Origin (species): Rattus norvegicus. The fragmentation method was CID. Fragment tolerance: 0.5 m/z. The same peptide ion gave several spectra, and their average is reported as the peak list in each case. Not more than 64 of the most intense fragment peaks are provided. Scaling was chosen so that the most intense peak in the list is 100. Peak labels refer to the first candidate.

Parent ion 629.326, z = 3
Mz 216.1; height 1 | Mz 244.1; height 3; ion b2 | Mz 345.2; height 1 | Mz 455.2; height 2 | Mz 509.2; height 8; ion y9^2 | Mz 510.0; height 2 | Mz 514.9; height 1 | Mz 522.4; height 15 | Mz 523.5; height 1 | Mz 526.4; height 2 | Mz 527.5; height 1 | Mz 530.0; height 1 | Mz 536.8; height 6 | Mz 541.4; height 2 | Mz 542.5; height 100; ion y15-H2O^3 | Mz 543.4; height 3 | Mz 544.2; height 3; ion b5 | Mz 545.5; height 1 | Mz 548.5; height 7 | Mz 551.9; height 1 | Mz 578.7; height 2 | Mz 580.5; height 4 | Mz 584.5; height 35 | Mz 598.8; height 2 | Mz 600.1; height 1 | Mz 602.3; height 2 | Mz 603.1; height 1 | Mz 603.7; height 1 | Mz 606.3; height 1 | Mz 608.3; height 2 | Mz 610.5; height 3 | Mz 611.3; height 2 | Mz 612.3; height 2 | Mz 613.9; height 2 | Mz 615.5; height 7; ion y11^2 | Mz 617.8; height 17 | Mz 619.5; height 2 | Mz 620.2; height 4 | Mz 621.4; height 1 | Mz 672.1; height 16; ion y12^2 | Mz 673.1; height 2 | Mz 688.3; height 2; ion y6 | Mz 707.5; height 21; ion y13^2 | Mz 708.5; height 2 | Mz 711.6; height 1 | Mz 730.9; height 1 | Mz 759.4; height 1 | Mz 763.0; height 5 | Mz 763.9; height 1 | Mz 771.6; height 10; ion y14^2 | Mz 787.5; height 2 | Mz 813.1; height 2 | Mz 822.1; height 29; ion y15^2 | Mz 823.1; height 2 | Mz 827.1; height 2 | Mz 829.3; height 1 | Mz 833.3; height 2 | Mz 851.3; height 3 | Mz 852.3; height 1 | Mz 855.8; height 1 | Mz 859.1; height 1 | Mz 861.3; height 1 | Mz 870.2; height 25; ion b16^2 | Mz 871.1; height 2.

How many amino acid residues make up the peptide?
A total of 17 residues.

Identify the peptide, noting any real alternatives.
GWTQALPDMVVSHLFGK
Estimated confidence: 99%
Other candidates: none close

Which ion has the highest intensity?
At m/z 542.5 the ion is y15-H2O^3, which denotes the last 15 residues (TQALPDMVVSHLFGK), charge 3+ after loss of water.

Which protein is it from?
Protein NDRG1 (Ndrg1, Q6JE36), residues 182 to 198.